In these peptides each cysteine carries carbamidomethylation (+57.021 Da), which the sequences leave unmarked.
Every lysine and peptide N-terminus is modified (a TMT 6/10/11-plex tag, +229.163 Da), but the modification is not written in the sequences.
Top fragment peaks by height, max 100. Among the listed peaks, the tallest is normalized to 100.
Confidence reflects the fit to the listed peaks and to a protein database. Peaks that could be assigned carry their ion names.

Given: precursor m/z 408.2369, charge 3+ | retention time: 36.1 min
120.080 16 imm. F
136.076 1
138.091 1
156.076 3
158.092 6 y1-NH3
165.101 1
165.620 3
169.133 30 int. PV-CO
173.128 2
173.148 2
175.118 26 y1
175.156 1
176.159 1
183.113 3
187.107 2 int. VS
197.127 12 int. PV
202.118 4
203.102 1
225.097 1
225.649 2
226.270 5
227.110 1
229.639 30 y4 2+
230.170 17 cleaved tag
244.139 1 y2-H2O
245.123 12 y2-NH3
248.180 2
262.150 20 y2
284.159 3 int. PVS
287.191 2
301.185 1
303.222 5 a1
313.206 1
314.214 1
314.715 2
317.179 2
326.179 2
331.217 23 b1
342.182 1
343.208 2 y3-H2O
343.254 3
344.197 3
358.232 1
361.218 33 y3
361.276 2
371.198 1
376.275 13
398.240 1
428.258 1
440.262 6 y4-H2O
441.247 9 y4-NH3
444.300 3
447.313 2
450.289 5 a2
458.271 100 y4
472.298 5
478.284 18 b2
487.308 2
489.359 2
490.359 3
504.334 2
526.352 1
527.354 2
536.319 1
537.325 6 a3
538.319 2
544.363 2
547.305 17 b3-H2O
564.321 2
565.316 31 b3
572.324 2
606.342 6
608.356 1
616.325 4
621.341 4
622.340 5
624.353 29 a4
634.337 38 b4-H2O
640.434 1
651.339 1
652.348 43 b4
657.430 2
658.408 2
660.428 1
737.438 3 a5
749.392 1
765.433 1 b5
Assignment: TFSSIPVSR, 99%
PTMs: only the fixed ones
Calculated mass: 1221.6920 Da
Error: -2.6 ppm
Share of listed intensity explained: 80%
Order not shown by the fragments: none

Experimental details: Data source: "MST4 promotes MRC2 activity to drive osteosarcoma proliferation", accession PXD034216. The sample was sourced from Homo sapiens. The sample was digested using trypsin. Spectra were acquired by HCD fragmentation; the instrument was Orbitrap Fusion.